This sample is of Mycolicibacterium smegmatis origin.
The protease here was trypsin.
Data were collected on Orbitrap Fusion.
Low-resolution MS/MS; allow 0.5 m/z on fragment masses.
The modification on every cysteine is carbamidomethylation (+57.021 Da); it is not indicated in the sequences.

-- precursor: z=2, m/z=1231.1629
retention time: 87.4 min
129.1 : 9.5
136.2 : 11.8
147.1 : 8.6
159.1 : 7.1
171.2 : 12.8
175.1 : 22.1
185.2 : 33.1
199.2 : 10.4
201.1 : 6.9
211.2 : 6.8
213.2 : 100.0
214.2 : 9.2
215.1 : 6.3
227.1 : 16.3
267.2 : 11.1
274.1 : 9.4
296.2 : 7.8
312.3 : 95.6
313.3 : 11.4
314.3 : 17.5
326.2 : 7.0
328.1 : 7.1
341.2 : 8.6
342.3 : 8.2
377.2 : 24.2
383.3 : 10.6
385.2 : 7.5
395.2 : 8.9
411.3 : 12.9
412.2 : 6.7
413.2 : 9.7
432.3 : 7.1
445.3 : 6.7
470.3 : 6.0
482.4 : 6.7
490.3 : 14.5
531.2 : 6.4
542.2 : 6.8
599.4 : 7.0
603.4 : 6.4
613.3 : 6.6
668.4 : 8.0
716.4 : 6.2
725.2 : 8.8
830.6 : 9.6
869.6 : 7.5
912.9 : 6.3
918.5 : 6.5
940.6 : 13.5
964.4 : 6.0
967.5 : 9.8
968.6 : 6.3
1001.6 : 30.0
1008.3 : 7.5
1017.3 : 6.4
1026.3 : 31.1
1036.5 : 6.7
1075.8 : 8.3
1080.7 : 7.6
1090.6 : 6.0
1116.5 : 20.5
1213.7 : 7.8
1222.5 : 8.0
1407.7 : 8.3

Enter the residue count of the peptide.
23 residues.

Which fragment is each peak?
ion	m/z
y1-H2O	129.1
y1	147.1
a2	185.2
b2	213.2
b3	312.3
y3	377.2
a4	383.3
b4	411.3
y4	490.3
y5	603.4
y6	716.4
y7	830.6
y16++	869.6
y17++	912.9
y8 or b10	967.5
y19++	1026.3
b11-H2O	1036.5
y20++	1075.8
y9	1080.7
y12	1407.7

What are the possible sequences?
LVVVPESVGSSPDDLHNLLITEK
Assignment confidence: 0.99